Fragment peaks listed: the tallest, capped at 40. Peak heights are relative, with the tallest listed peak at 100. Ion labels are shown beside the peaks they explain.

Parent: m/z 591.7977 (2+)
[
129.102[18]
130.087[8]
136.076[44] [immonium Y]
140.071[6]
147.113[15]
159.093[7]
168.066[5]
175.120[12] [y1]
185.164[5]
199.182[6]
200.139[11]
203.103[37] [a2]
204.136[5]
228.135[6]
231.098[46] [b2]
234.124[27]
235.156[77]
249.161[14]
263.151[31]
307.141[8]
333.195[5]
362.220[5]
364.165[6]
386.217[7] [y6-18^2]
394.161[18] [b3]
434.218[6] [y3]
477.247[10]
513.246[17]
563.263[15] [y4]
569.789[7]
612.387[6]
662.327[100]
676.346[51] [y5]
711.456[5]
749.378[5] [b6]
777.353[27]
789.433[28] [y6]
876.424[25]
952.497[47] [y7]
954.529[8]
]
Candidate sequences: {"TEYILEQMR": "firm"}
Modified residues: none; Chemical formula: C51H83N13O17S; Precursor mass error: +4.9 ppm; Share of listed intensity explained: 40%; Backbone bonds with an ion: 6 of 8; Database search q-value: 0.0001; Observed mass: 1181.581 Da; Order not fixed by the main ion series: T1-E2, Q7-M8

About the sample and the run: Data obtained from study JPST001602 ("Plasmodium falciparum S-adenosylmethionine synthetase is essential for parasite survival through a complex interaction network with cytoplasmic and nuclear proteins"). Sample conditions: organism: Plasmodium falciparum; strain: NF54; extract: streptavidin pull-down of biotinylated proteins; method: nanoLC-MS/MS Orbitrap Exploris 480 DDA positive mode. The enzyme used for digestion was trypsin. Fragmentation technique: HCD.